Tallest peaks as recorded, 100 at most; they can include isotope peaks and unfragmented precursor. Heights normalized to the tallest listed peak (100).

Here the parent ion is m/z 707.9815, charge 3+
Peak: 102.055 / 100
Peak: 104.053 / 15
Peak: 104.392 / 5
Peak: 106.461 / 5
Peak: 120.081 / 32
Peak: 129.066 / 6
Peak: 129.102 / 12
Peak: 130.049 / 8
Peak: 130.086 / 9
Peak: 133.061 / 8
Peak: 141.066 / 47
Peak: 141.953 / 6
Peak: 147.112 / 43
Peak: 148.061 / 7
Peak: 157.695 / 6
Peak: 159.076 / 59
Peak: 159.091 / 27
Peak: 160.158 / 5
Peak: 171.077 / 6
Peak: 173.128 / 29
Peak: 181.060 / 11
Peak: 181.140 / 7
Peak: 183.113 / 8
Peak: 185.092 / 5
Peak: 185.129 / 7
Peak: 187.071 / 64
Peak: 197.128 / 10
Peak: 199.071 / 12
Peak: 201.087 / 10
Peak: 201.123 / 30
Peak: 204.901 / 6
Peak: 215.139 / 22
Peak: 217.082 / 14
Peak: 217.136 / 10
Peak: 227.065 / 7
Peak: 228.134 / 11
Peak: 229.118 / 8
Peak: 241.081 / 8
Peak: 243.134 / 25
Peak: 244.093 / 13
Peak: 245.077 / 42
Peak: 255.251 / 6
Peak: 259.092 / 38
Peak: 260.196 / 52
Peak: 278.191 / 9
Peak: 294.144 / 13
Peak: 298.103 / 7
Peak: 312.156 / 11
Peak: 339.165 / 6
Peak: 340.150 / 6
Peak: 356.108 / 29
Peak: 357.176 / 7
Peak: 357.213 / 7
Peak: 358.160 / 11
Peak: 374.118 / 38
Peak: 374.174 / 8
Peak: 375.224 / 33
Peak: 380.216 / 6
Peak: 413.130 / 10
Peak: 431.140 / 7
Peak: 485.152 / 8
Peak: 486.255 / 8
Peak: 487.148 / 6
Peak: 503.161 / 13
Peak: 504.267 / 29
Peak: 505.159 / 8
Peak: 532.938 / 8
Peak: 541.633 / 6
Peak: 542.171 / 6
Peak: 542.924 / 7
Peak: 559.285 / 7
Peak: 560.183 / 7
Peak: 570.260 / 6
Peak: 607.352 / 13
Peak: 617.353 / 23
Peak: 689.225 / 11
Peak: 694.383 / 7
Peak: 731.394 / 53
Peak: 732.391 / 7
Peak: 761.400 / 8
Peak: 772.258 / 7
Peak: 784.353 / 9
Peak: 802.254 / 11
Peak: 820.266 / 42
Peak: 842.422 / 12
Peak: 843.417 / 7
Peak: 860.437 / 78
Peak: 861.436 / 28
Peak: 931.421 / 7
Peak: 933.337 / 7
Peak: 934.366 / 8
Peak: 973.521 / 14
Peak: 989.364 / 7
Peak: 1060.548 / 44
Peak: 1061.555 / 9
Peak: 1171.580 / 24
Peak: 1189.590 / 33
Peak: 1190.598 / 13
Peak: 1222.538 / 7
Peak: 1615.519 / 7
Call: GEEDEEMIESIENLEDLK (0.99)
Mods: none; Molecular formula: C87H140N20O39S; Monoisotopic mass: 2120.9307 Da; Error: -3.8 ppm; Bond coverage: 15 of 17; Source protein: DNA replication licensing factor MCM2 (MCM2, P49736); Species: Homo sapiens
Peak identities: 147.11 -> y1; 260.20 -> y2; 375.22 -> y3; 504.27 -> y4; 617.35 -> y5; 731.39 -> y6; 860.44 -> y7; 973.52 -> y8; 1060.55 -> y9; 1189.59 -> y10; 187.07 -> b2; 431.14 -> b4; 560.18 -> b5; 689.23 -> b6; 820.27 -> b7; 129.10 -> y1-18; 130.09 -> y1-17; 357.21 -> y3-18; 486.26 -> y4-18; 842.42 -> y7-18; 1171.58 -> y10-18; 298.10 -> b3-18; 413.13 -> b4-18; 542.17 -> b5-18; 802.25 -> b7-18; 159.08 -> a2; 173.13 -> SI-28 internal; 183.11 -> SI-18 internal; 199.07 -> ES-18 internal; 201.12 -> SI internal; 215.14 -> IE-28 internal; 217.08 -> ES internal; 227.07 -> ED-18 internal; 228.13 -> NL internal; 229.12 -> DL internal; 241.08 -> EE-18 internal; 243.13 -> IE internal; 244.09 -> EN internal; 245.08 -> ED internal; 259.09 -> EE internal; 339.17 -> IEN-18 internal; 340.15 -> LED-18 internal; 356.11 -> EED-18 internal; 357.18 -> IEN internal; 358.16 -> LED internal; 374.12 -> EED internal; 374.17 -> EMI internal; 503.16 -> EEDE internal; 505.16 -> DEEM internal; 102.06 -> Imm-E; 104.05 -> Imm-M; 732.39 -> y6+i; 861.44 -> y7+i; 1061.56 -> y9+i; 1190.60 -> y10+i

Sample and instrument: Origin (species): Homo sapiens. Experimental condition: material: T lymphocyte nuclei; extract: TiO2 phosphopeptide enrichment; silac mix: resting vs IL-2 stimulated 5 min. The peptide ions were fragmented by HCD.